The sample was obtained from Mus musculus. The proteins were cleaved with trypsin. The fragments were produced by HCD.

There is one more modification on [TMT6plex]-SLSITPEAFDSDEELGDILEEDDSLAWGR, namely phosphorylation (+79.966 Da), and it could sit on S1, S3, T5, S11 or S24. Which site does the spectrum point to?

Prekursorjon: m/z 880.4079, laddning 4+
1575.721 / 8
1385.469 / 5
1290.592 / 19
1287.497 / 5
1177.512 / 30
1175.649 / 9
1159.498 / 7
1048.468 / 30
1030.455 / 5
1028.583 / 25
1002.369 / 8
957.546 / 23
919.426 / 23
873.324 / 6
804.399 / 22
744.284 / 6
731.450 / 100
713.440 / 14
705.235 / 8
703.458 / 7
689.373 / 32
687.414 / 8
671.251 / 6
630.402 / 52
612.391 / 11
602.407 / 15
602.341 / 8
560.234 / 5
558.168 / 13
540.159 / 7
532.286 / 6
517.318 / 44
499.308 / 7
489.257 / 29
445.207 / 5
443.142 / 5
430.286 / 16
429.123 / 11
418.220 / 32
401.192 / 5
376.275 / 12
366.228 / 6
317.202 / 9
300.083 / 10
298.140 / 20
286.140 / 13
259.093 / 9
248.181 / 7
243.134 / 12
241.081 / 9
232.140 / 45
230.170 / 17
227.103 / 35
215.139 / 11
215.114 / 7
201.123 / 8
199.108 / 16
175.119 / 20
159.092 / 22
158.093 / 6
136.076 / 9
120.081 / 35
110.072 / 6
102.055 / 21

For b5 at 731.450, b7 at 957.546 and b8 at 1028.583, S11 gives a match and placement on T5 gives none. The signal assigned to b3 at 517.318, b4 at 630.402 and b5 at 731.450 is compatible with S11 and not with S3. The modification must be on S11, not on S1, to fit b3 at 517.318, b4 at 630.402 and b5 at 731.450. S11 carries the modification: [TMT6plex]-SLSITPEAFDS[Phospho]DEELGDILEEDDSLAWGR.

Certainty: 99%
Matched peaks: 175.119 is y1; 232.140 is y2; 418.220 is y3; 489.257 is y4; 602.341 is y5; 689.373 is y6; 804.399 is y7; 919.426 is y8; 1048.468 is y9; 1177.512 is y10; 1290.592 is y11; 1575.721 is y14; 317.202 is b1; 430.286 is b2; 517.318 is b3; 630.402 is b4; 731.450 is b5; 957.546 is b7; 1028.583 is b8; 1175.649 is b9; 158.093 is y1-17; 215.114 is y2-17; 401.192 is y3-17; 1030.455 is y9-18; 1159.498 is y10-18; 499.308 is b3-18; 612.391 is b4-18; 713.440 is b5-18; 602.407 is a4; 703.458 is a5; 199.108 is internal TP; 201.123 is internal LS; 215.139 is internal IT; 227.103 is internal PE; 241.081 is internal EE-18; 243.134 is internal EL; 259.093 is internal EE; 286.140 is internal LGD; 298.140 is internal PEA; 445.207 is internal PEAF; 560.234 is internal PEAFD; 102.055 is immonium E; 120.081 is immonium F; 159.092 is immonium W; 230.170 is whole tag